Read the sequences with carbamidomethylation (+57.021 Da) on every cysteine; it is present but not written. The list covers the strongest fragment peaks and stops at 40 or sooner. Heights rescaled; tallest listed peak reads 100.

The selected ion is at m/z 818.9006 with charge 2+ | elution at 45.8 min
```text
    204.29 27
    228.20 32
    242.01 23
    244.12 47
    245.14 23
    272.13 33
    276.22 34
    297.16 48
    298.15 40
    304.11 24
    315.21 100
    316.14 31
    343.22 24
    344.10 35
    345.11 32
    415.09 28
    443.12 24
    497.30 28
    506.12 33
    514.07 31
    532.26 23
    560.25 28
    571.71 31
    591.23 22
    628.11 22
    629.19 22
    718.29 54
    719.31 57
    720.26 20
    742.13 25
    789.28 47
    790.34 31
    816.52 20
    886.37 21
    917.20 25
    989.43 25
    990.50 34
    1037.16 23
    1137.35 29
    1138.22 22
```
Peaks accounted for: 276.22: y2, 297.16: b3-H2O, 315.21: b3, 506.12: y4, 718.29: y6, 789.28: y7, 989.43: y9
ID: ADQVSFSLAPDMVEK, probable, 90%
Chemical formula: C71H113N17O25S
Share of listed intensity explained: 27%
Bonds covered: 6 of 14
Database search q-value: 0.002
Protein: Plipastatin synthase subunit B (ppsB, P39846)
Residues: 229-243
Taxon: Bacillus subtilis
Measured neutral mass: 1635.787 Da
Order not shown by the fragments: A1-Q3, V4-F6, S7-L8, P10-D11, M12-V13, E14-K15

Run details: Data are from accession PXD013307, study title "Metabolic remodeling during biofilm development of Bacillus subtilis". Organism(s): Bacillus subtilis subsp. subtilis NCIB 3610 = ATCC 6051 = DSM 10. Sample details: strain: NCIB 3610; material: pellicle biofilm cells; time: 28 h. Cleaved with trypsin. Fragmentation was carried out by HCD. Low-resolution MS/MS; allow 0.5 m/z on fragment masses.